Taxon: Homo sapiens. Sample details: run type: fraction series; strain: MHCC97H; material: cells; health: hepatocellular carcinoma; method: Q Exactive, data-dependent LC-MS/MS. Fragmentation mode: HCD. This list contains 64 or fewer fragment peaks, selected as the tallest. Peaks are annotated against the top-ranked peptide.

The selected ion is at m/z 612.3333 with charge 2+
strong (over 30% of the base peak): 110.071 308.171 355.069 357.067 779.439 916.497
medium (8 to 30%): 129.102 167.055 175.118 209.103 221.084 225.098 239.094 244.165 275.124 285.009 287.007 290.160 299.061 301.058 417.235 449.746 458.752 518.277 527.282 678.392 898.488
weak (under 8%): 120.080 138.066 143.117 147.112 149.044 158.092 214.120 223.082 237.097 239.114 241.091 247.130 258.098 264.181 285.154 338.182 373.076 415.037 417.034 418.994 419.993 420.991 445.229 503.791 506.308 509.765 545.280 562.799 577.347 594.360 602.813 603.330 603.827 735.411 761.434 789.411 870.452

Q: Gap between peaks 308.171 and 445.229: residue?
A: Here the gap is 137.058, a match for histidine (H) with its residue mass of 137.059.

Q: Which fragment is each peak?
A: y(1) +R = 175.118, y(4) +AFI = 506.308, y(5) +A = 577.347, y(6) +T = 678.392, y(7) +T = 779.439, y(8) +H = 916.497, y(8) 2+ = 458.752, y(9) 2+ +H = 527.282, y(10) 2+ +A = 562.799, b(3) +VAH = 308.171, b(4) +H = 445.229, y(1)-NH3 = 158.092, y(7)-H2O = 761.434, y(8)-H2O = 898.488, y(8)-H2O 2+ = 449.746, y(9)-H2O 2+ = 518.277, b(3)-H2O = 290.160, a(2) = 143.117, a(4) = 417.235, p-H2O 2+ = 603.330, p-NH3 2+ = 603.827, AH internal = 209.103, HT internal = 239.114, HH-CO internal = 247.130, HH internal = 275.124, immonium H = 110.071, immonium F = 120.080

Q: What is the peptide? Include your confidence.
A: VAHHTTAAFIR
Estimated confidence: 99%
Lower-ranked matches: none

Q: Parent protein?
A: 26S proteasome regulatory subunit 6B (PSMC4, P43686), residues 219 to 229.

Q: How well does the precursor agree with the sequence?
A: Error in ppm: -4.1 (calculated m/z 612.3358).

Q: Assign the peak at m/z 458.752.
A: What appears at m/z 458.752 is y(8) 2+, namely the last 8 residues (HTTAAFIR), charge 2+.

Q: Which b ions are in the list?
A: b3 and b4.